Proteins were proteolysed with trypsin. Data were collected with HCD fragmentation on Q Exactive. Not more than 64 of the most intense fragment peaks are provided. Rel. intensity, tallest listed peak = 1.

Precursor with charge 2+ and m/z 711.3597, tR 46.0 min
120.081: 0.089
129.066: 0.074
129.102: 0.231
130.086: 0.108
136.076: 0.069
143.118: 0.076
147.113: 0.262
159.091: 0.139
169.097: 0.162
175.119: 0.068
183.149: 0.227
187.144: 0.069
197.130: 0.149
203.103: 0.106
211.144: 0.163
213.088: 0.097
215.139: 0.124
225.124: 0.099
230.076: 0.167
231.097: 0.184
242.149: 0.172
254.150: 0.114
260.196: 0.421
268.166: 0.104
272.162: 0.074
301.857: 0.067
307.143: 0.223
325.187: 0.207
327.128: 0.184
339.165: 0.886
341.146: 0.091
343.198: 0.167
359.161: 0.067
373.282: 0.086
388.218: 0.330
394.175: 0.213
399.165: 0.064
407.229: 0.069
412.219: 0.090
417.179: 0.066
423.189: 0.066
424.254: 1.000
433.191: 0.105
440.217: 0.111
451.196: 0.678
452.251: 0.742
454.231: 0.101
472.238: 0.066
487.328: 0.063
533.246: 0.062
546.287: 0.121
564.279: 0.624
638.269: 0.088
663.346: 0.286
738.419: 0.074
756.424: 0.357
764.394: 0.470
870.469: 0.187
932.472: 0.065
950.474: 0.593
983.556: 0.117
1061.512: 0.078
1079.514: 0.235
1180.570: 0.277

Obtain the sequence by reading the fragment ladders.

Precursor (2+) at m/z 711.3597: neutral mass 1420.705 Da.

Here is the y series, read from the C-terminus and starting from water plus a proton (19.018):
y1 147.113: +128.095 = K
y2 307.143: +160.030 = C(+57.02)
y3 394.175: +87.032 = S
y4 451.196: +57.021 = G
y5 564.279: +113.083 = L/I
y6 663.346: +99.067 = V
y7 764.394: +101.048 = T
y8 950.474: +186.080 = W
y9 1079.514: +129.040 = E
y10 1180.570: +101.056 = T
From the last y ion to the whole peptide (MH+): 241.14 = possibly L/I + Q (order not shown)

b series (read from the N-terminus; start 1.007, a proton):
b? 129.066: +128.059 = possibly Q, or A + G (order not shown)
b? 242.149: +113.083 = L/I
b? 343.198: +101.049 = T
b? 472.238: +129.040 = E

Putting the steps together: <128.059>LTEWTVLGSC[Carbamidomethyl]K. This is not a full sequence. Leu and Ile weigh the same, so both are written L.

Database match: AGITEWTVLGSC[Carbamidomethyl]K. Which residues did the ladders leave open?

AG accounts for the 128.059 gap (calc. 128.059).
The peptide's calculated mass is 1420.702 Da.

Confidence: 0.99
Annotation:
129.066  b2
129.102  y1-H2O
130.086  y1-NH3
147.113  y1
159.091  imm W
242.149  b3
254.150  int. GIT-H2O
272.162  int. GIT
307.143  y2
325.187  b4-H2O
343.198  b4
394.175  y3
399.165  int. TEW-H2O
417.179  int. TEW
433.191  y4-H2O
451.196  y4
454.231  b5-H2O
472.238  b5
564.279  y5
663.346  y6
764.394  y7
932.472  y8-H2O
950.474  y8
1061.512  y9-H2O
1079.514  y9
1180.570  y10